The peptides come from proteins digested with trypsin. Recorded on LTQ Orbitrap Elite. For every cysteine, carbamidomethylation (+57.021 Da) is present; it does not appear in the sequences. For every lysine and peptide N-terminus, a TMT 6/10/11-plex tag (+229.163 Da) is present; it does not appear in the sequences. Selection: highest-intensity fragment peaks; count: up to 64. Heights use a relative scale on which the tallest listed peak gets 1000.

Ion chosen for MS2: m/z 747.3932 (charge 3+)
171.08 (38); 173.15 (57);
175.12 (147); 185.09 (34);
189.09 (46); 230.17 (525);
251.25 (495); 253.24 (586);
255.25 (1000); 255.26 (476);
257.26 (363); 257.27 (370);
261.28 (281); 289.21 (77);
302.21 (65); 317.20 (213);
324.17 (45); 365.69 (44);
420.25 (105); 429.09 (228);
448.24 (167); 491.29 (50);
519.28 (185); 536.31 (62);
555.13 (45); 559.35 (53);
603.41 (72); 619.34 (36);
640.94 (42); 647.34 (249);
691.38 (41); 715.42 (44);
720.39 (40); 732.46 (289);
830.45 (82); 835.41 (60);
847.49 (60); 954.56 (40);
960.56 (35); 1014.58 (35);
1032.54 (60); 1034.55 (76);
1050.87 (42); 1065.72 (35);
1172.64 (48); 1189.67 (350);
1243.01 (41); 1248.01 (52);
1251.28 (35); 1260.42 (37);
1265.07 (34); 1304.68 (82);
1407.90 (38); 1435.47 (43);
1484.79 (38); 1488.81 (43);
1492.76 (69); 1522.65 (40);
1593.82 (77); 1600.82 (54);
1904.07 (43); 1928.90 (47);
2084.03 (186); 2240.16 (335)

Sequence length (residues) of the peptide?
A total of 17 residues.

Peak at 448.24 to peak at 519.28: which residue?
Here the gap is 71.04, a match for alanine (A) with its residue mass of 71.04.

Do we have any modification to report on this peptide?
No, none.

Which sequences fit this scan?
* SMAQTSTDSAALDEAKR - 99%

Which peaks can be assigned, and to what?
  230.17 cleaved tag
  1189.67 y(9)
  2240.16 precursor
  732.46 y(4)
  647.34 b(4)
  317.20 b(1)
  519.28 b(3)
  448.24 b(2)
  175.12 y(1)
  420.25 a(2)
  830.45 y(5)-NH3
  289.21 a(1)
  1593.82 y(13)
  603.41 y(3)
  302.21 y(3)²⁺
  847.49 y(5)
  835.41 b(6)
  491.29 a(3)
  1172.64 y(9)-NH3
  619.34 a(4)
  960.56 y(6)
  1014.58 y(7)-NH3

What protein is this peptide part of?
Nodal modulator (A0A3Q2EG50), residues 1195 to 1211; it is shared, with other genes numbering 1.

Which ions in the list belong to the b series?
b1, b2, b3, b4 and b6.

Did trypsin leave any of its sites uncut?
1, namely after K16.

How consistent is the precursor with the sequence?
theoretical_mz=747.3913; error=+2.6 ppm.